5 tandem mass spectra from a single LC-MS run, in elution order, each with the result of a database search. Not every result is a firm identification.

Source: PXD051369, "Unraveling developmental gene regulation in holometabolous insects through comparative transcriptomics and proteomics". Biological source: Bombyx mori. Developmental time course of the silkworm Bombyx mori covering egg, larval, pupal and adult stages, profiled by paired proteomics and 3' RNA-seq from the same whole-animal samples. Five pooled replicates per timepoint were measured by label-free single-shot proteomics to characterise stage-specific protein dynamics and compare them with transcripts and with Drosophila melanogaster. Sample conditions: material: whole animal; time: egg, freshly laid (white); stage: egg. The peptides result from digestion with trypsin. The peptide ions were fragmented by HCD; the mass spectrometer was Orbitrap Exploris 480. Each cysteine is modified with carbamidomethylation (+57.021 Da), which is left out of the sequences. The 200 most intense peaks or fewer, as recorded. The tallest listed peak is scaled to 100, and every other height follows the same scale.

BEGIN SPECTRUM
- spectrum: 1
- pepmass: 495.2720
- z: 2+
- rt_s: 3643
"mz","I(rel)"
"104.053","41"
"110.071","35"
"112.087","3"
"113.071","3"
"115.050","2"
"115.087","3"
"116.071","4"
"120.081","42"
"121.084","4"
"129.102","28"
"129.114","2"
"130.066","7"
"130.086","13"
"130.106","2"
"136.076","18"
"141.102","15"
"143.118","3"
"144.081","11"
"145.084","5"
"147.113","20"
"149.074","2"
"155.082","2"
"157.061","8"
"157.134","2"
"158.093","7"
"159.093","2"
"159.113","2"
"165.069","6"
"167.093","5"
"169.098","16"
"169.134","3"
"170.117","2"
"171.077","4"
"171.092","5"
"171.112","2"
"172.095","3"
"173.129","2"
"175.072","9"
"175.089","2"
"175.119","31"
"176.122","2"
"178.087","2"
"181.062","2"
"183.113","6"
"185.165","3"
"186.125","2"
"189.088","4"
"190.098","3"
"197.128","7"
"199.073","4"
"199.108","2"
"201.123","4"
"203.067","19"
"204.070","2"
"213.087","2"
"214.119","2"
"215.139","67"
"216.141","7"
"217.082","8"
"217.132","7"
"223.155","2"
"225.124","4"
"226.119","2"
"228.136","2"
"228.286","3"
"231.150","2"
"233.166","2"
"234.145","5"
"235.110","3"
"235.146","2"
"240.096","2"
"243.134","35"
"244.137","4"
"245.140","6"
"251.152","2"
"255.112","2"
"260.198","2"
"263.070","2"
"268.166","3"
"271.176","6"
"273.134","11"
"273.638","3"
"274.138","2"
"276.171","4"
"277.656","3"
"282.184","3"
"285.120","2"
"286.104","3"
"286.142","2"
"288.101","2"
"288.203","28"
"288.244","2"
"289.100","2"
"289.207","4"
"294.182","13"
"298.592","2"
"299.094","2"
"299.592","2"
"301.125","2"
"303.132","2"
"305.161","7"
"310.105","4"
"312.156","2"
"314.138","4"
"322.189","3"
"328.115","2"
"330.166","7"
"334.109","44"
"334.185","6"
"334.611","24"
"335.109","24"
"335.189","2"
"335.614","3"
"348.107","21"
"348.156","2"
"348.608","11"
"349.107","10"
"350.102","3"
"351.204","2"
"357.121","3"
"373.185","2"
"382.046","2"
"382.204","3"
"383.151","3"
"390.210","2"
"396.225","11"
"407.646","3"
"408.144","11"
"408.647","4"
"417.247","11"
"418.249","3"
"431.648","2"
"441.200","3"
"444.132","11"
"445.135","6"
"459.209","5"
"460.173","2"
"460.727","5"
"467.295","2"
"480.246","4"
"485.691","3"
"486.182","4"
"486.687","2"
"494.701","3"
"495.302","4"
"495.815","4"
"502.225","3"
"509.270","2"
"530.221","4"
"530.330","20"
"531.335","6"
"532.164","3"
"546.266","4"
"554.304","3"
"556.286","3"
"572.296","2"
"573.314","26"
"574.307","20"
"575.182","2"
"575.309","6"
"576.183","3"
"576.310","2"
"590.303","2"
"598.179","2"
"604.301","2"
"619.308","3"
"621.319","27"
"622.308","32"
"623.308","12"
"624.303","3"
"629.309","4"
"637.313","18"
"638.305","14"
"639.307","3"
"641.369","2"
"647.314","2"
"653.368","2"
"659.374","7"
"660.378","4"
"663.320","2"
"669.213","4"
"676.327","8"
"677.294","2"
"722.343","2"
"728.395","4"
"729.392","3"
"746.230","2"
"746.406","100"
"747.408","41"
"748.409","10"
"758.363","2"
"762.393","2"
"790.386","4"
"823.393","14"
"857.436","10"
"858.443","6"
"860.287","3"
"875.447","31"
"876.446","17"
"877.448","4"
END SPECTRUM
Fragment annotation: 175.119 [y1]; 288.203 [y2]; 417.247 [y3]; 530.330 [y4]; 659.374 [y5]; 746.406 [y6]; 875.447 [y7]; 243.134 [b2]; 330.166 [b3]; 459.209 [b4]; 572.296 [b5]; 158.093 [y1-NH3]; 271.176 [y2-NH3]; 641.369 [y5-H2O]; 728.395 [y6-H2O]; 857.436 [y7-H2O]; 225.124 [b2-H2O]; 312.156 [b3-H2O]; 441.200 [b4-H2O]; 215.139 [a2]; 112.087 [imm(R-NH3)]; 129.114 [imm(R)]; 176.122 [y1 13C]; 216.141 [a2 13C]; 244.137 [b2 13C]; 289.207 [y2 13C]; 418.249 [y3 13C]; 531.335 [y4 13C]; 660.378 [y5 13C]; 729.392 [y6-H2O 13C]; 747.408 [y6 13C]; 748.409 [y6 13C2]; 858.443 [y7-H2O 13C]; 876.446 [y7 13C]; 877.448 [y7 13C2]
Ranking:
* LESELEIR isolated at M+1 (confidence 99%)
Elemental formula: C42H73N11O16; Bond coverage: 7 of 7

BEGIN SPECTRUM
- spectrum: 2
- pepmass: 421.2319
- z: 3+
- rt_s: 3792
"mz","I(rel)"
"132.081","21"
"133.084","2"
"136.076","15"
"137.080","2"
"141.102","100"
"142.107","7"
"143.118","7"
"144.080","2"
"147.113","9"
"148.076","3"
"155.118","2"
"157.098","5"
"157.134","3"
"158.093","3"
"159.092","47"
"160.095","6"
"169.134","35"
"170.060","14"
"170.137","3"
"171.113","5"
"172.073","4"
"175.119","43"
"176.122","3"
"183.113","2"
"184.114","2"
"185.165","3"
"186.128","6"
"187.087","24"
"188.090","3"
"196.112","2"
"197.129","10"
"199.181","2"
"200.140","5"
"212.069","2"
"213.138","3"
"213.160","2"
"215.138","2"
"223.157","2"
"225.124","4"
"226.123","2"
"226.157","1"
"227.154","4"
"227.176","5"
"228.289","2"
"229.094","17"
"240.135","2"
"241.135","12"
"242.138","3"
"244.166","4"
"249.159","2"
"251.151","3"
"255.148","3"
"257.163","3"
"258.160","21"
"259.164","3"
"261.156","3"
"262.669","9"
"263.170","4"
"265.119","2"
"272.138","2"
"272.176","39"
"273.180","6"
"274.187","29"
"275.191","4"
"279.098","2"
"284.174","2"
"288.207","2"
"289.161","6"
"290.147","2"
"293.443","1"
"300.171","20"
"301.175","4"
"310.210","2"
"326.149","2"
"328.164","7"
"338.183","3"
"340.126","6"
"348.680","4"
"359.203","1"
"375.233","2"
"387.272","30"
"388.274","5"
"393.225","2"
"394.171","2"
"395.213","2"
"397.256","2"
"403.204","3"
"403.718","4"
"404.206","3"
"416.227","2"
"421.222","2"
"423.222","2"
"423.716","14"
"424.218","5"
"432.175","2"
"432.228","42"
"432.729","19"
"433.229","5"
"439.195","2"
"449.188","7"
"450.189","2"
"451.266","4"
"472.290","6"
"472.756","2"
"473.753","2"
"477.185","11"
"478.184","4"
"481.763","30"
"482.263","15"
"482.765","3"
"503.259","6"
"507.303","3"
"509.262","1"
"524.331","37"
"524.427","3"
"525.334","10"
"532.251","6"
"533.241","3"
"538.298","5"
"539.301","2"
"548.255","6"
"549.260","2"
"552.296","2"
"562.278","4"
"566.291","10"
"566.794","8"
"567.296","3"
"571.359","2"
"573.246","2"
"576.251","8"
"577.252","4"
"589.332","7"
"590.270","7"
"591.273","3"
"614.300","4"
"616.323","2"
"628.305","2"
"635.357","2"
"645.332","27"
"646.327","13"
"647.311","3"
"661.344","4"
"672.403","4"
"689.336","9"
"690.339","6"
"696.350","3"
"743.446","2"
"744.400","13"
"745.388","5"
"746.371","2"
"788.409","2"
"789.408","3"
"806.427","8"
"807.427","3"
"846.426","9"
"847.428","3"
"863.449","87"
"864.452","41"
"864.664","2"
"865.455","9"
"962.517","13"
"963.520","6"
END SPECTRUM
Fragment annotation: 175.119 [y1]; 274.187 [y2]; 387.272 [y3]; 524.331 [y4]; 262.669 [y4^2]; 806.427 [y7]; 403.718 [y7^2]; 863.449 [y8]; 432.228 [y8^2]; 962.517 [y9]; 481.763 [y9^2]; 300.171 [b2]; 158.093 [y1-NH3]; 257.163 [y2-NH3]; 507.303 [y4-NH3]; 635.357 [y5-NH3]; 789.408 [y7-NH3]; 846.426 [y8-NH3]; 423.716 [y8-NH3^2]; 566.291 [y10-NH3^2]; 272.176 [a2]; 157.098 [int. VG]; 185.165 [int. IV-CO]; 212.069 [int. GN[-17.0265]G]; 213.160 [int. IV]; 223.157 [int. HI-CO]; 251.151 [int. HI]; 340.126 [int. GN[-17.0265]GQ]; 159.092 [imm(W)]; 160.095 [imm(W) 13C]; 176.122 [y1 13C]; 263.170 [y4^2 13C]; 273.180 [a2 13C]; 275.191 [y2 13C]; 301.175 [b2 13C]; 388.274 [y3 13C]; 424.218 [y8-NH3^2 13C]; 432.729 [y8^2 13C]; 433.229 [y8^2 13C2]; 482.263 [y9^2 13C]; 482.765 [y9^2 13C2]; 525.334 [y4 13C]; 566.794 [y10-NH3^2 13C]; 567.296 [y10-NH3^2 13C2]; 807.427 [y7 13C]; 847.428 [y8-NH3 13C]; 864.452 [y8 13C]; 865.455 [y8 13C2]; 963.520 [y9 13C]
Ranking:
* LWVGN[-17.0265]GQHIVR (confidence 45%)
* LWVGNGQ[-17.0265]HIVR (confidence 30%)
* none of these (confidence 25%)
Localization is not certain.

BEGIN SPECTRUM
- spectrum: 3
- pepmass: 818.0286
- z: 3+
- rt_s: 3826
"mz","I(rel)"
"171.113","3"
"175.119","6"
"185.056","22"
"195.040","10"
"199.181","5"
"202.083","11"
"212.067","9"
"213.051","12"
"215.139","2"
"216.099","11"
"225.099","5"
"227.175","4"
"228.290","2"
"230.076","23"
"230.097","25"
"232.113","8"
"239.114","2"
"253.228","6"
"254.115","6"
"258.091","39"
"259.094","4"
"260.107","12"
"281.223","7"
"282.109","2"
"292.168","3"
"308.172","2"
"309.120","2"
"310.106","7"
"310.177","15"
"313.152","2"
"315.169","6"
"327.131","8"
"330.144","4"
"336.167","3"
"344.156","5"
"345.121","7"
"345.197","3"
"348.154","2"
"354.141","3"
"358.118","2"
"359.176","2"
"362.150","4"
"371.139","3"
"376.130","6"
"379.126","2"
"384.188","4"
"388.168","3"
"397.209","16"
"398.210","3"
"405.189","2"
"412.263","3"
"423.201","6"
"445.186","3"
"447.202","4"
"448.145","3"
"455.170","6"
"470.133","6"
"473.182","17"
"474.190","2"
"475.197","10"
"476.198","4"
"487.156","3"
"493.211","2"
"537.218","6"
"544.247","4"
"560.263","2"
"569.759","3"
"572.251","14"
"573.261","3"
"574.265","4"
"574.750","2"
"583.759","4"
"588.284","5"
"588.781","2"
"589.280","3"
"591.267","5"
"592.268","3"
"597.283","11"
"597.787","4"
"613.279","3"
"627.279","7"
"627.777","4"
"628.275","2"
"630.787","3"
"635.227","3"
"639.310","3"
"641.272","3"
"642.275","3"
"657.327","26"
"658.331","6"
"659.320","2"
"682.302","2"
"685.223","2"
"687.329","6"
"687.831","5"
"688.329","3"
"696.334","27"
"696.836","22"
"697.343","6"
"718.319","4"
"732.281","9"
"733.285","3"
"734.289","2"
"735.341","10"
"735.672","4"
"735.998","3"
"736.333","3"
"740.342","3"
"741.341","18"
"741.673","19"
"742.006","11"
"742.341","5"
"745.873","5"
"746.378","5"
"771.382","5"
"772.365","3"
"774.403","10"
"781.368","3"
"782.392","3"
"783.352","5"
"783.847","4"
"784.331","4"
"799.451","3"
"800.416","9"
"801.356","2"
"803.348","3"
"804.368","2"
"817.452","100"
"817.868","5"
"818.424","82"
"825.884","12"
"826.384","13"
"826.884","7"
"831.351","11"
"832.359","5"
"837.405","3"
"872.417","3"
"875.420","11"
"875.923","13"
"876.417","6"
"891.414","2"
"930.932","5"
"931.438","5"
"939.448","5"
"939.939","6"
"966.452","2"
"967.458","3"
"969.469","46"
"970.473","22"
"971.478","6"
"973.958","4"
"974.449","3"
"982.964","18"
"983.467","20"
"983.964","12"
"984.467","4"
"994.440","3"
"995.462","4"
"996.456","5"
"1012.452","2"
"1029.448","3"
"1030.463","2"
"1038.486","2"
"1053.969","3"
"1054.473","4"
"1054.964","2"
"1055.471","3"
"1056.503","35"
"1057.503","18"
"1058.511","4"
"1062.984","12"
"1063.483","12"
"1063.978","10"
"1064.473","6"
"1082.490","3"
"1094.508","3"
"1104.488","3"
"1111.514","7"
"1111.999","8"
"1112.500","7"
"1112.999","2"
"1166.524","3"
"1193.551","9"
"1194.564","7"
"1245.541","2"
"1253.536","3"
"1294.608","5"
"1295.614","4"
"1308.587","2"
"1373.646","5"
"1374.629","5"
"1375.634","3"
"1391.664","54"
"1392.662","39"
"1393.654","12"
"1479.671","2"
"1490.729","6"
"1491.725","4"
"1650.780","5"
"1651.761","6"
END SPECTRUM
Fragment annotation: 310.177 [y2]; 397.209 [y3]; 657.327 [y5]; 872.417 [y7]; 969.469 [y8]; 1056.503 [y9]; 1193.551 [y10]; 597.283 [y10^2]; 1294.608 [y11]; 1391.664 [y12]; 696.334 [y12^2]; 1490.729 [y13]; 745.873 [y13^2]; 825.884 [y14^2]; 875.420 [y15^2]; 939.448 [y16^2]; 982.964 [y17^2]; 1062.984 [y18^2]; 1111.514 [y19^2]; 741.341 [y19^3]; 230.076 [b2]; 327.131 [b3]; 292.168 [y2-H2O]; 639.310 [y5-H2O]; 1038.486 [y9-H2O]; 588.284 [y10-H2O^2]; 1373.646 [y12-H2O]; 1374.629 [y12-NH3]; 687.329 [y12-H2O^2]; 930.932 [y16-NH3^2]; 973.958 [y17-H2O^2]; 1053.969 [y18-H2O^2]; 1054.473 [y18-NH3^2]; 212.067 [b2-H2O]; 213.051 [b2-NH3]; 309.120 [b3-H2O]; 310.106 [b3-NH3]; 470.133 [b4-NH3]; 685.223 [b6-NH3]; 202.083 [a2]; 216.099 [int. SQ]; 225.099 [int. HS]; 230.097 [int. PC-CO]; 232.113 [int. VC-CO]; 239.114 [int. TH]; 258.091 [int. PC]; 260.107 [int. VC]; 313.152 [int. PTN]; 315.169 [int. SQV]; 330.144 [int. PYS-H2O]; 336.167 [int. PTH]; 345.121 [int. PCS]; 348.154 [int. PYS]; 358.118 [int. CSQ-H2O]; 359.176 [int. VCV]; 376.130 [int. CSQ]; 388.168 [int. QVC]; 423.201 [int. PTHS]; 473.182 [int. PCSQ]; 475.197 [int. CSQV]; 572.251 [int. PCSQV]; 732.281 [int. PCSQVC]; 259.094 [int. PC 13C]; 398.210 [y3 13C]; 474.190 [int. PCSQ 13C]; 476.198 [int. CSQV 13C]; 588.781 [y10-H2O^2 13C]; 589.280 [y10-H2O^2 13C2]; 597.787 [y10^2 13C]; 658.331 [y5 13C]; 687.831 [y12-H2O^2 13C]; 688.329 [y12-H2O^2 13C2]; 696.836 [y12^2 13C]; 697.343 [y12^2 13C2]; 733.285 [int. PCSQVC 13C]; 734.289 [int. PCSQVC 13C2]; 741.673 [y19^3 13C]; 742.006 [y19^3 13C2]; 742.341 [y19^3 13C3]; 746.378 [y13^2 13C]; 826.384 [y14^2 13C]; 826.884 [y14^2 13C2]; 875.923 [y15^2 13C]; 931.438 [y16-NH3^2 13C]; 970.473 [y8 13C]; 971.478 [y8 13C2]; 983.467 [y17^2 13C]; 983.964 [y17^2 13C2]; 984.467 [y17^2 13C3]; 1057.503 [y9 13C]; 1058.511 [y9 13C2]; 1063.483 [y18^2 13C]; 1063.978 [y18^2 13C2]; 1064.473 [y18^2 13C3]; 1194.564 [y10 13C]; 1295.614 [y11 13C]; 1375.634 [y12-NH3 13C]; 1392.662 [y12 13C]; 1393.654 [y12 13C2]; 1491.725 [y13 13C]
Ranking:
* DNPCSQVCVPTHSPTNPYSYK isolated at M+1 (confidence 99%)
Elemental formula: C104H155N29O36S2; Bond coverage: 16 of 20

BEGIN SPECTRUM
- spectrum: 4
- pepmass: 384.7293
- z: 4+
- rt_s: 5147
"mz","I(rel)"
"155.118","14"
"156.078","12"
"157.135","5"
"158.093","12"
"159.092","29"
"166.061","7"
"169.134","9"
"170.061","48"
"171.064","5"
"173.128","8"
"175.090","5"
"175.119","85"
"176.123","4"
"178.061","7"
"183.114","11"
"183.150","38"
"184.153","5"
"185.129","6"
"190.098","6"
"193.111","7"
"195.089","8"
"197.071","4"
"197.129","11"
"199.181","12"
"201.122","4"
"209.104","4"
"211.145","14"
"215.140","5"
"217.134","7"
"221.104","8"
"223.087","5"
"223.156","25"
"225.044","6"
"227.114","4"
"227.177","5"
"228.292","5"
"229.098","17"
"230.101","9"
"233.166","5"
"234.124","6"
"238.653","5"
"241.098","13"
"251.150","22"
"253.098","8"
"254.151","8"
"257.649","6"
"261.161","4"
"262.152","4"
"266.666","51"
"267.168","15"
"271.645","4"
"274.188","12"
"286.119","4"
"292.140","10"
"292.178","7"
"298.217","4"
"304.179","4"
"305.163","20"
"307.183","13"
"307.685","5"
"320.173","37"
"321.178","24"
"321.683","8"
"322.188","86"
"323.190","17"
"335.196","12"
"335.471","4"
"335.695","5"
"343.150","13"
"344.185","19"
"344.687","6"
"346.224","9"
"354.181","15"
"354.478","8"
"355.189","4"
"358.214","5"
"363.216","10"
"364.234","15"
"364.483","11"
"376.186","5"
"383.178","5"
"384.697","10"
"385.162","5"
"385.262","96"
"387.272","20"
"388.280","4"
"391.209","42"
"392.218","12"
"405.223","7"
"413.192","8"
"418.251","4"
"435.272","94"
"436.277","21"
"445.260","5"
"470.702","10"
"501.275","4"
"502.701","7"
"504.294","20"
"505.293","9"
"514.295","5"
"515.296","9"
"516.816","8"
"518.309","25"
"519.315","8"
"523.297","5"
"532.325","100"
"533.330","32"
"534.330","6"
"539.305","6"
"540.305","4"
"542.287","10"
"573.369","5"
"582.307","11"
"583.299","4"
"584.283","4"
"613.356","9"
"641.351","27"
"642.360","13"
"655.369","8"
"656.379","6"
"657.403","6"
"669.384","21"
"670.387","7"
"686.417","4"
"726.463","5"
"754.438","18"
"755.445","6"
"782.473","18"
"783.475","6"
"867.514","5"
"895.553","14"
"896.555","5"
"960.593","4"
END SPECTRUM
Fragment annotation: 175.119 [y1]; 322.188 [y2]; 435.272 [y3]; 532.325 [y4]; 266.666 [y4^2]; 669.384 [y5]; 335.196 [y5^2]; 782.473 [y6]; 895.553 [y7]; 183.114 [b2]; 320.173 [b3]; 391.209 [b4]; 504.294 [b5]; 641.351 [b6]; 754.438 [b7]; 867.514 [b8]; 158.093 [y1-NH3]; 304.179 [y2-H2O]; 305.163 [y2-NH3]; 515.296 [y4-NH3]; 155.118 [a2]; 292.178 [a3]; 363.216 [a4]; 613.356 [a6]; 157.135 [int. AL-CO]; 183.150 [int. PI-CO]; 185.129 [int. AL]; 195.089 [int. GH]; 199.181 [int. LL-CO]; 209.104 [int. HA]; 211.145 [int. PI]; 223.156 [int. LH-CO]; 227.177 [int. LL]; 233.166 [int. IF-CO]; 251.150 [int. LH]; 261.161 [int. IF]; 358.214 [int. PIF]; 364.234 [int. LHL]; 176.123 [y1 13C]; 184.153 [int. PI-CO 13C]; 267.168 [y4^2 13C]; 323.190 [y2 13C]; 335.695 [y5^2 13C]; 436.277 [y3 13C]; 505.293 [b5 13C]; 533.330 [y4 13C]; 534.330 [y4 13C2]; 642.360 [b6 13C]; 670.387 [y5 13C]; 755.445 [b7 13C]; 783.475 [y6 13C]; 896.555 [y7 13C]
Ranking:
* [+26.0157]-VGHALHLLHPIFR (confidence 90%)
Precursor error: -0.3 ppm; Bond coverage: 11 of 12

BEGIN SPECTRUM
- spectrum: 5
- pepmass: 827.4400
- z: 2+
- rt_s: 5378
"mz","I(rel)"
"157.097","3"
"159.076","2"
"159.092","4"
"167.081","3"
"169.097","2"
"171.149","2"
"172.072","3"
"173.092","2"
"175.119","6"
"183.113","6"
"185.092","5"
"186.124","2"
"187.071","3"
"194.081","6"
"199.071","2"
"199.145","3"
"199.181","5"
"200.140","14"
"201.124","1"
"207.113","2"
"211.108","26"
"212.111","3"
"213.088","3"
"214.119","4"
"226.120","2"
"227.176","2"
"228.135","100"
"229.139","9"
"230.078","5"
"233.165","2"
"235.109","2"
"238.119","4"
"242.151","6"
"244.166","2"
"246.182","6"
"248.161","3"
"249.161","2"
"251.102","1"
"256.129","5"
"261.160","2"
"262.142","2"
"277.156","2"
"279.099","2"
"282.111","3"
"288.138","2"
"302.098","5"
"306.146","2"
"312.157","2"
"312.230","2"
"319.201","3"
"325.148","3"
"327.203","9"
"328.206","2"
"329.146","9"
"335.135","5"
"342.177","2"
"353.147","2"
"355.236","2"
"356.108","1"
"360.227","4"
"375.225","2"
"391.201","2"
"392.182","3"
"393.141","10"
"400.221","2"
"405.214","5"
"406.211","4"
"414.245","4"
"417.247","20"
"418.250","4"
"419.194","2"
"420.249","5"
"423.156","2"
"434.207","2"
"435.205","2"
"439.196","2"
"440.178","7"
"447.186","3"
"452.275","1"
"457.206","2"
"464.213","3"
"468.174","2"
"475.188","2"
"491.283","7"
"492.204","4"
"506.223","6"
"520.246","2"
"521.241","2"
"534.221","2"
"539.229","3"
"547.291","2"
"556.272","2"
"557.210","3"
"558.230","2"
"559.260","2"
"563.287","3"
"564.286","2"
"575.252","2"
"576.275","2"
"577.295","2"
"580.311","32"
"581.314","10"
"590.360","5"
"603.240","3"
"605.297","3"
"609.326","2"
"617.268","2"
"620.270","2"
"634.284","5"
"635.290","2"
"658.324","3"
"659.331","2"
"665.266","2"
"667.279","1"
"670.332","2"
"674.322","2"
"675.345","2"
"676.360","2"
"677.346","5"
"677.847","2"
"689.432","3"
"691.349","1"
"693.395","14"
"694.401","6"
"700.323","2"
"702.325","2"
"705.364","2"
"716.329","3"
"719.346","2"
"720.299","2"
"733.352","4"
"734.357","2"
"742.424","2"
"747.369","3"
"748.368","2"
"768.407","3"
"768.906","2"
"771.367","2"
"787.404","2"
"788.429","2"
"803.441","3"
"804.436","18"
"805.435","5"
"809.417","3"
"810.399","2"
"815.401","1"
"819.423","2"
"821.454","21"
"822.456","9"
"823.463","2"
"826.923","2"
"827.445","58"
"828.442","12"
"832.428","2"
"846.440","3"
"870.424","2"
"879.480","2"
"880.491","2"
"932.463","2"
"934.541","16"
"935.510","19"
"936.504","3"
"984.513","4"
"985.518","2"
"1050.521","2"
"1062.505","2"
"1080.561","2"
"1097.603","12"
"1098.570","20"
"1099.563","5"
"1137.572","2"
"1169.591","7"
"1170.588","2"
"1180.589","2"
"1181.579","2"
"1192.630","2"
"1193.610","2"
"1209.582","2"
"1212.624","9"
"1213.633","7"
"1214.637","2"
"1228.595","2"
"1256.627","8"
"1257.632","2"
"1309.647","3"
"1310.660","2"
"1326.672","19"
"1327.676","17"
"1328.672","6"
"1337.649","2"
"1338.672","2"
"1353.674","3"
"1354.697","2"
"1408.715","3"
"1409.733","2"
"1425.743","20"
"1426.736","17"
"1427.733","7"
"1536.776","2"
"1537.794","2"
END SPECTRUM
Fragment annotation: 246.182 [y2]; 360.227 [y3]; 417.247 [y4]; 580.311 [y5]; 693.395 [y6]; 821.454 [y7]; 934.541 [y8]; 1097.603 [y9]; 1212.624 [y10]; 1326.672 [y11]; 1425.743 [y12]; 228.135 [b2]; 327.203 [b3]; 556.272 [b5]; 832.428 [b7]; 400.221 [y4-NH3]; 563.287 [y5-NH3]; 1309.647 [y11-NH3]; 1408.715 [y12-NH3]; 1536.776 [y13-NH3]; 211.108 [b2-NH3]; 815.401 [b7-NH3]; 200.140 [a2]; 172.072 [int. GN]; 186.124 [int. VN-CO]; 214.119 [int. VN]; 230.078 [int. ND]; 242.151 [int. IQ]; 249.161 [int. YI-CO]; 251.102 [int. DY-CO]; 277.156 [int. YI]; 279.099 [int. DY]; 329.146 [int. VND]; 335.135 [int. YGN]; 342.177 [int. QVN]; 355.236 [int. IQI]; 392.182 [int. DYI]; 393.141 [int. NDY]; 405.214 [int. YIQ]; 434.207 [int. YGNV]; 457.206 [int. QVND]; 506.223 [int. NDYI]; 212.111 [b2-NH3 13C]; 229.139 [b2 13C]; 328.206 [b3 13C]; 418.250 [y4 13C]; 564.286 [y5-NH3 13C]; 581.314 [y5 13C]; 694.401 [y6 13C]; 822.456 [y7 13C]; 823.463 [y7 13C2]; 1213.633 [y10 13C]; 1214.637 [y10 13C2]; 1310.660 [y11-NH3 13C]; 1327.676 [y11 13C]; 1328.672 [y11 13C2]; 1426.736 [y12 13C]; 1427.733 [y12 13C2]
Ranking:
* VQVNDYIQIYGNVK isolated at M+1 (confidence 99%)
Elemental formula: C75H117N19O23; Bond coverage: 11 of 13